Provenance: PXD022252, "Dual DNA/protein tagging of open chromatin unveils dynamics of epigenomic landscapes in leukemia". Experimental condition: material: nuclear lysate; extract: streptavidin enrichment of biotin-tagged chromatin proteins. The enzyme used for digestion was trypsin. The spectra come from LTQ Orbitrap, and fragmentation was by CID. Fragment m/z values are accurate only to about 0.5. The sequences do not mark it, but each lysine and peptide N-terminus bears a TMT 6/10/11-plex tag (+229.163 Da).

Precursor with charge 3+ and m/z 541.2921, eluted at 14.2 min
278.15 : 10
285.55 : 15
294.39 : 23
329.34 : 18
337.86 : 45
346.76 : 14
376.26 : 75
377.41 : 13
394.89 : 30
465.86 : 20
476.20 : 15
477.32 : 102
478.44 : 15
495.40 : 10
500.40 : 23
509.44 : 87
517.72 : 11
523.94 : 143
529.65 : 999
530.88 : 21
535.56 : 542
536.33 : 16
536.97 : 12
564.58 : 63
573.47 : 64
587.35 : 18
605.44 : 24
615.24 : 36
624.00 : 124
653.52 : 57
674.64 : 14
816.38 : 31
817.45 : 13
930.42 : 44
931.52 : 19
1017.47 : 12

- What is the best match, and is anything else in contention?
  PYYYNSQTK
Chance of being right: 99%
Alternatives: nothing close

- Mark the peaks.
  376.26 [y1], 477.32 [y2], 605.44 [y3], 653.52 [b3], 816.38 [b4], 930.42 [b5], 465.86 [b5^2+], 1017.47 [b6], 509.44 [b6^2+], 573.47 [b7^2+], 624.00 [b8^2+], 337.86 [y4-H2O^2+], 394.89 [y5-H2O^2+], 500.40 [b6-H2O^2+], 535.56 [parent-H2O^3+], 377.41 [y1 13C], 478.44 [y2 13C], 817.45 [b4 13C], 931.52 [b5 13C]

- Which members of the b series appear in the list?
  b3, b4, b5, b6, b7 and b8.

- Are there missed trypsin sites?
  The peptide contains none.